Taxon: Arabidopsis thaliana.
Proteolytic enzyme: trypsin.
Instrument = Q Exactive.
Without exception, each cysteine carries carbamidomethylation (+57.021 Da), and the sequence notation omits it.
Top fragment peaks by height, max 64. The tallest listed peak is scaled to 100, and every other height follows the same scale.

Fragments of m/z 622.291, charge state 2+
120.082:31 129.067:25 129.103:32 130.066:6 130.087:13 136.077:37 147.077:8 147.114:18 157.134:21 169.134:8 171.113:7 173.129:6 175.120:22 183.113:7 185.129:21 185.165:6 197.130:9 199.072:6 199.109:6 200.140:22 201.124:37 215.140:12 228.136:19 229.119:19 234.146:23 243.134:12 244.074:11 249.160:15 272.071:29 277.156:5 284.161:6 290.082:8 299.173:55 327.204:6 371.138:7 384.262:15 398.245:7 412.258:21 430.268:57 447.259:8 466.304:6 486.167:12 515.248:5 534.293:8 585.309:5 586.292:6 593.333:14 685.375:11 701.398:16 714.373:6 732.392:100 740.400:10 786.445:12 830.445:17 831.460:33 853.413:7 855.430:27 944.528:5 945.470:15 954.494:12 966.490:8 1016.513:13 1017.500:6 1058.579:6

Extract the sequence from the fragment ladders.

Precursor m/z = 622.291, charge = 2+, neutral mass = 1242.567 Da.

y ions: C-terminus first, starting mass water plus a proton (19.018):
y1 147.114: +128.096 = K
y2 234.146: +87.032 = S
y4 430.268: +196.122 = a gap (could be P + V, in either order)
y5 593.333: +163.065 = Y
y6 740.400: +147.067 = F
y7 855.430: +115.030 = D
y8 954.494: +99.064 = V
From the last y ion to the intact peptide (MH+): 289.08 = a gap (could be C(+57.02) + E, in either order)

So far the sequence reads <gap 289.08>VDFY<gap 196.122>SK, with masses in place of the unread parts.

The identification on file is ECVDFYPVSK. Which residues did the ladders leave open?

EC(cam) weighs 289.073, for the gap of 289.08.
PV weighs 196.121, for the gap of 196.122.
The peptide's calculated mass is 1242.559 Da.

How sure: 99%
Fragment assignments: 430.268: y4, 136.077: imm(Y), 129.103: y1-H2O, 120.082: imm(F), 272.071: b2-H2O, 855.430: y7, 234.146: y2, 412.258: y4-H2O, 147.114: y1, 593.333: y5, 130.087: y1-NH3, 954.494: y8, 486.167: b4-H2O, 740.400: y6, 290.082: b2, 371.138: b3-H2O, 284.161: int(PVS)